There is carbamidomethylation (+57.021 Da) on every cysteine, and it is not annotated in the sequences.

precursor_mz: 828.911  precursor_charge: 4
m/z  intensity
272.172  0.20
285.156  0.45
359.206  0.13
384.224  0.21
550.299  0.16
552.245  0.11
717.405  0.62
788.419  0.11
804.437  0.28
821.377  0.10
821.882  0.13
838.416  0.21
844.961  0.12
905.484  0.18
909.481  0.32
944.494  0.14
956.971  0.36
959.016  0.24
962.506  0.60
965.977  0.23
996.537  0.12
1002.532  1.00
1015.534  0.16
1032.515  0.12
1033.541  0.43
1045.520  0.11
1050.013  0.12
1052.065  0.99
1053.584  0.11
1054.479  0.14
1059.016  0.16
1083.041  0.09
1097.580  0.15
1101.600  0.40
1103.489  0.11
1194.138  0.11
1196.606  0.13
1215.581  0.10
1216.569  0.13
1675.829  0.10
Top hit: VVDHVFWLTPGHASEPGTWYAGTSPQGLFR - 90%
Mods: none
Elemental formula: C155H218N40O42
Calculated mass: 3311.6152 Da
Matched intensity: 44%
Protein match: Glycosyl hydrolase (H16_B2250, Q0JYZ2)
Taxon: Cupriavidus necator
Neutral mass: 3311.615 Da
Order not shown by the fragments: V1-V5, F6-L8, P10-E15, P16-T18, P25-R30
Peak annotations:
  717.41 y6
  962.51 y9
  1033.54 y10
  956.97 b18-18(2+)
  804.44 y7
  965.98 b18(2+)
  838.42 b15(2+)
  905.48 y8
  1059.02 b19(2+)
  1015.53 y10-18
  550.30 b5
  1097.58 b9
  944.49 y9-18
  359.21 y6(2+)
  1196.61 y11
  1050.01 b19-18(2+)
  996.54 b8
  1675.83 b15

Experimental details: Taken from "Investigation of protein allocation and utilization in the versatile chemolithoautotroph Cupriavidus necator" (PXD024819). Source species: Cupriavidus necator H16. Recorded for this sample: strain: H16 (DSM 428); genome: GCA_000009285.2; material: whole cells; setting: chemostat steady state; medium: minimal medium, ammonium limitation (fructose carbon source); dilution rate: 0.20 per hour. enzyme=trypsin. Note that the data were acquired on Q Exactive HF with HCD fragmentation.